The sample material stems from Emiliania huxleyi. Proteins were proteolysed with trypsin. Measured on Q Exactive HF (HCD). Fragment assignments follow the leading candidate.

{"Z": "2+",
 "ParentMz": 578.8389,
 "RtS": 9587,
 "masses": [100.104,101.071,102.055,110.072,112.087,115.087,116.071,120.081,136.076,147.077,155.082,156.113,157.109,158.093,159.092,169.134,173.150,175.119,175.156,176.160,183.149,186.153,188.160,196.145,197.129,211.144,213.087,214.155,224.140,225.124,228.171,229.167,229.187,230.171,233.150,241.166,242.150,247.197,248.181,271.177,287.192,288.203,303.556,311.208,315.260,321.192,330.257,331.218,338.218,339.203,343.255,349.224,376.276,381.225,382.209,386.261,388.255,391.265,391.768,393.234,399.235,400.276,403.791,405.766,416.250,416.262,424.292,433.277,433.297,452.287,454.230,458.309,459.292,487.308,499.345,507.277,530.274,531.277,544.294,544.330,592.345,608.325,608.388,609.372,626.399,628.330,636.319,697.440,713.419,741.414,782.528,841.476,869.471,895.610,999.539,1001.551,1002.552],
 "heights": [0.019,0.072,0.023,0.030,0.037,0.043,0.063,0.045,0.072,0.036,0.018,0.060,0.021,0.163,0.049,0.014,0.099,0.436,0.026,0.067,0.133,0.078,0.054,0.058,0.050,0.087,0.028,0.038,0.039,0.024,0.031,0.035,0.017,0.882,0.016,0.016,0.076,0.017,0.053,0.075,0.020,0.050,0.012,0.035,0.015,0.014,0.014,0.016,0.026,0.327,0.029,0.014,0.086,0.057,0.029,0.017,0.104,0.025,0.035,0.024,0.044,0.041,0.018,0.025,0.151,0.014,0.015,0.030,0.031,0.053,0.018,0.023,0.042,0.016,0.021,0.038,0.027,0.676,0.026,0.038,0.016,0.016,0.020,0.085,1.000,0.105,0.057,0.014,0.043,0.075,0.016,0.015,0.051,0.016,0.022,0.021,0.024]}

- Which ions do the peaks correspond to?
  175.119 is y1 +R, 288.203 is y2 +I, 416.262 is y3 +Q, 626.399 is y5 +PL, 416.250 is b1 +(tmt)-W, 531.277 is b2 +D, 628.330 is b3 +P, 741.414 is b4 +L, 869.471 is b5 +Q, 157.109 is y1-H2O, 158.093 is y1-NH3, 271.177 is y2-NH3, 399.235 is y3-NH3, 609.372 is y5-NH3, 388.255 is a1, 713.419 is a4, 841.476 is a5, 183.149 is internal-PL-CO, 211.144 is internal-PL, 213.087 is internal-DP, 214.155 is internal-LQ-CO, 242.150 is internal-LQ, 339.203 is internal-PLQ, 452.287 is internal-PLQI, 454.230 is internal-DPLQ, 101.071 is immonium Q, 112.087 is immonium R-NH3, 159.092 is immonium W, 230.171 is cleaved tag

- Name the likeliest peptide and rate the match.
  (tmt)-WDPLQIR (99%)

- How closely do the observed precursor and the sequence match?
  The calculated value is m/z 578.8374, and the resulting error is +2.5 ppm.

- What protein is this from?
  Light harvesting protein (Lhcf63, R1DZZ7), residues 103 to 109 (shared; other genes: 2).